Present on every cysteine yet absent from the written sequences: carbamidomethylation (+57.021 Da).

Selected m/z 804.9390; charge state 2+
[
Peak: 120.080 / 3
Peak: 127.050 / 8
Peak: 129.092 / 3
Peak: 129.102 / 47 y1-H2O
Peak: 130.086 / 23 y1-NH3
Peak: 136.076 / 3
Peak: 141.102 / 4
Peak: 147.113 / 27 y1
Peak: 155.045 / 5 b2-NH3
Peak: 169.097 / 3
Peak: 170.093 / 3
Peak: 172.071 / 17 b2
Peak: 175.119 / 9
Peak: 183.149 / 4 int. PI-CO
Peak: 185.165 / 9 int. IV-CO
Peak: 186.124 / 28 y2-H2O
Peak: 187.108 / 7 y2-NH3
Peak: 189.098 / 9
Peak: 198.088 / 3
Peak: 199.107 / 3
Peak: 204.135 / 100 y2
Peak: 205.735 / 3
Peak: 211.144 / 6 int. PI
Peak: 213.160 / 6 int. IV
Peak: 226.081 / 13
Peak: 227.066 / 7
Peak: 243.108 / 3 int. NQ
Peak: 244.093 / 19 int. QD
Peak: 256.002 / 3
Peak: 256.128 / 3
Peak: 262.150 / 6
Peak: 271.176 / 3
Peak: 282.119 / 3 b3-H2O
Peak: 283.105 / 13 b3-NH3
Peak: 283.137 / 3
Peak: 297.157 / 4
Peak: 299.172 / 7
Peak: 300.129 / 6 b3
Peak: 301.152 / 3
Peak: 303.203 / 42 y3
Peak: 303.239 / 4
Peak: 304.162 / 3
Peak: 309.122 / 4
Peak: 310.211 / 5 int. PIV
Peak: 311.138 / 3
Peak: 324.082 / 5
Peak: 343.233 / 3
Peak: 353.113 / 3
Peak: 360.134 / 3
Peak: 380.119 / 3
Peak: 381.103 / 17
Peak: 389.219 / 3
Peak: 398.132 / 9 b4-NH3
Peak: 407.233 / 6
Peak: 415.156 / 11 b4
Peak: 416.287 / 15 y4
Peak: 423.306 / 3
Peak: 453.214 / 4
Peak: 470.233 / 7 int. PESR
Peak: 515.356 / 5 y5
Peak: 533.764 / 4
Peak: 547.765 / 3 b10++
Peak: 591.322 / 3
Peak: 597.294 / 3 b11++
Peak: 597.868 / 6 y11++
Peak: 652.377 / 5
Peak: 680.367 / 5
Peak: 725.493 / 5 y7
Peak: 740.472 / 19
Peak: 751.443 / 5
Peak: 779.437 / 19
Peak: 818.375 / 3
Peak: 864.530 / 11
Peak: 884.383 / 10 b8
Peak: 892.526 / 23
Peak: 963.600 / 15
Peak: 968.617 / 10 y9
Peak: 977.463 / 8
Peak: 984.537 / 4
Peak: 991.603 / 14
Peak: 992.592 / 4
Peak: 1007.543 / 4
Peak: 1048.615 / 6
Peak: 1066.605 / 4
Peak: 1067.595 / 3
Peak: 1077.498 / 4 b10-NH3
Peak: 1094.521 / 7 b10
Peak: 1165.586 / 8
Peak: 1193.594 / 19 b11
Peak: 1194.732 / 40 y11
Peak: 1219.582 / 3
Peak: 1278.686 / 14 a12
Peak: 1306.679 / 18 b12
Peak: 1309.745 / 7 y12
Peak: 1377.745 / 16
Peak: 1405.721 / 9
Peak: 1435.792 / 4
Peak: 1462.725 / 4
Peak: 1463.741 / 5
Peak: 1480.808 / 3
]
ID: GNQDPESRPIVLVGK
Assignment confidence: 99%
Alternative assignments: -
Theoretical neutral mass: 1607.8631 Da; Mass error: +0.2 ppm; Cleavages seen: 10 of 14; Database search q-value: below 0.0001; Protein: Probable cytosol aminopeptidase (pepA, B4F2N1); Position in protein: 255-269

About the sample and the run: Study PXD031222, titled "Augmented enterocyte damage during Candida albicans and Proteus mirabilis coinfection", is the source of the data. Organisms in this study: Candida albicans and Proteus mirabilis HI4320. The sample: strain: HI4320; medium: KBM cell culture medium; treatment: none (unconditioned medium); time: 5 h. The protease used was trypsin. Data were collected on Q Exactive HF.